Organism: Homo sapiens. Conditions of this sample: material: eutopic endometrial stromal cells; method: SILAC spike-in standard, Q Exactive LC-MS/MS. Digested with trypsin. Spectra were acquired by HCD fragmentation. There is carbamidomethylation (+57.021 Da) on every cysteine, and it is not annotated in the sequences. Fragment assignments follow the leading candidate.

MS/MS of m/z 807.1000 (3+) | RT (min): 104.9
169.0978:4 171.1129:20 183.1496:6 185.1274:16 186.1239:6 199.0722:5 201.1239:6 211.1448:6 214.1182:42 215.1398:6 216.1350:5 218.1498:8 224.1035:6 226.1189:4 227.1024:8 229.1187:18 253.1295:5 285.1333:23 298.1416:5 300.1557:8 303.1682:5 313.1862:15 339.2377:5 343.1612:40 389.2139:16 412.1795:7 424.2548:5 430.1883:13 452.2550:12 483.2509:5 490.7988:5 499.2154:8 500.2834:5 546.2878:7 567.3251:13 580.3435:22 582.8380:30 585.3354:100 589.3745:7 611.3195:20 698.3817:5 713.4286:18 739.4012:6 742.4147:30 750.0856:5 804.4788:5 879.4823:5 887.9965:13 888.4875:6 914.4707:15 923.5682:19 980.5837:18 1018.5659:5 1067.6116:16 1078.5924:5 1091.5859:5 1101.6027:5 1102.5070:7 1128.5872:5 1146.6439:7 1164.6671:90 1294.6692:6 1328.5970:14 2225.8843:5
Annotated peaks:
- int. PL-28, 183.15
- a2, 186.12
- y2-17, 201.12
- int. PL, 211.14
- b2, 214.12
- int. SK, 216.14
- y2, 218.15
- int. QP, 226.12
- int. VE, 229.12
- int. SSK, 303.17
- int. SKP, 313.19
- int. KPL, 339.24
- b3, 343.16
- y4, 389.21
- b4-18, 412.18
- b4, 430.19
- y10^2+, 490.80
- b5-18, 499.22
- int. PSGPLK, 580.34
- y12^2+, 582.84
- y6, 585.34
- y7, 713.43
- y15^2+, 739.40
- y18-17^2+, 879.48
- y18^2+, 888.00
- y9, 923.57
- y10, 980.58
- y11, 1067.61
- b23-17^2+, 1128.59
- y12-18, 1146.64
- y12, 1164.67
Proposed peptide: (carb)-AVESSKPLSNAQPSGPLKPVGNAK
Est. probability: 99%
PTMs: carbamylation on the N-terminus
Formula: C104H175N31O35
Theoretical neutral mass: 2418.2867 Da
Mass error: -3.5 ppm
Share of listed intensity explained: 66%
Protein match: Myosin light chain kinase, smooth muscle (MYLK, Q15746)
Precursor neutral mass: 2418.278 Da
Residues the ladder does not order: A1-V2, S5-K6, P7-S9, N10-Q12, P16-L17, P19-V20, G21-N22, A23-K24